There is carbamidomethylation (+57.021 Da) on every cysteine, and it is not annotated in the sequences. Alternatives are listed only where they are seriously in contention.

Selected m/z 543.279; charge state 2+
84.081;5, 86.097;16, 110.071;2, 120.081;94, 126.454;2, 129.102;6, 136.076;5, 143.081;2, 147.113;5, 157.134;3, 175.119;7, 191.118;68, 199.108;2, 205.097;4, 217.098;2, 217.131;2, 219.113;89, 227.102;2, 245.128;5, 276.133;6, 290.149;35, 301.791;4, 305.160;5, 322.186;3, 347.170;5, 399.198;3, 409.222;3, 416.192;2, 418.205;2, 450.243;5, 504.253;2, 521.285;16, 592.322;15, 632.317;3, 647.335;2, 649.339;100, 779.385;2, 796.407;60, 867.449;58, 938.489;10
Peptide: FAAFGAAQFR [near certain]
Intensity explained: 89%; Backbone bonds with an ion: 9 of 9; Source protein: RAD50-interacting protein 1 (SMACR_03709, A0A8S9A0Y9); Protein positions: 683-692; Protein's organism: Sordaria macrospora; Observed mass: 1084.543 Da
Peak annotations: y1 at 175.119, y2 at 322.186, y3 at 450.243, y4 at 521.285, y5 at 592.322, y6 at 649.339, y7 at 796.407, y8 at 867.449, y9 at 938.489, b2 at 219.113, b3 at 290.149, y2-NH3 at 305.160, y4-NH3 at 504.253, y6-NH3 at 632.317, y7-NH3 at 779.385, a2 at 191.118, int. AA at 143.081, int. FG at 205.097, int. QF at 276.133, int. AQF at 347.170, int. AAQF at 418.205, imm(F) at 120.081

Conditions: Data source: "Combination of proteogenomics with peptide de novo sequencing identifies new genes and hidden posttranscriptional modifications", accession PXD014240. Source organism: Sordaria macrospora. Proteolytic enzyme: trypsin.